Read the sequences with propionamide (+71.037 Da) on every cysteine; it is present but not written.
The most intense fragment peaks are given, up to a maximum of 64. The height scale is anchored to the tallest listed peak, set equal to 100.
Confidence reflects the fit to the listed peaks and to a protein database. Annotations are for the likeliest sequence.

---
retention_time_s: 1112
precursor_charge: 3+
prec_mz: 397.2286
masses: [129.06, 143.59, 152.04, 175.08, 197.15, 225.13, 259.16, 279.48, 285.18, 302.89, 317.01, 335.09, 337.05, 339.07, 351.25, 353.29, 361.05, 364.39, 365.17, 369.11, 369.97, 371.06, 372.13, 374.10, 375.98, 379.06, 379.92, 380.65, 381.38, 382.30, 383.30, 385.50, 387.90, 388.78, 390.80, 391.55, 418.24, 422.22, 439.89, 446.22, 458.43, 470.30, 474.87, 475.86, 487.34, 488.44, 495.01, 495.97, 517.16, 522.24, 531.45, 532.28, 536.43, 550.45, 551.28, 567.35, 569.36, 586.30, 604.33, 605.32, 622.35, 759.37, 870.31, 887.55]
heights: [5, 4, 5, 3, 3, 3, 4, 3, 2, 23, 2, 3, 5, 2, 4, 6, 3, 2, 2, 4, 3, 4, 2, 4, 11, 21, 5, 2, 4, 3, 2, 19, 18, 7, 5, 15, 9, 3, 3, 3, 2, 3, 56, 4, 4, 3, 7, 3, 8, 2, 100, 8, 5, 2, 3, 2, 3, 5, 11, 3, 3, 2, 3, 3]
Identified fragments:
y1: 175.08
y3: 418.24
y4: 517.16
y5: 604.33
y5(2+): 302.89
y7(2+): 380.65
y8(2+): 446.22
y9(2+): 474.87
y10(2+): 531.45
b5: 487.34
b6: 586.30
b9: 887.55
b2-NH3: 225.13
p-H2O(3+): 391.55
y5 M+1: 605.32
Ranked matches:
  KLGMGVSVDKR | high, 99%
Mods: none
Theoretical neutral mass: 1188.6649 Da
Precursor error: -0.8 ppm
Bonds covered: 10 of 10
Precursor neutral mass: 1188.664 Da
Residues whose order the peaks leave open: none

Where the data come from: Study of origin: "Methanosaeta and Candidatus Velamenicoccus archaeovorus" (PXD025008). Conditions of this sample: run type: fraction series; organism: Methanosaeta and Candidatus Velamenicoccus archaeovorus (enrichment culture); material: cells; medium: methanogenic medium with limonene as carbon source; fraction: gel slice 02. The protease here was trypsin. These are CID spectra acquired on LTQ Orbitrap Velos. Expect fragment mass errors of up to 0.5 m/z.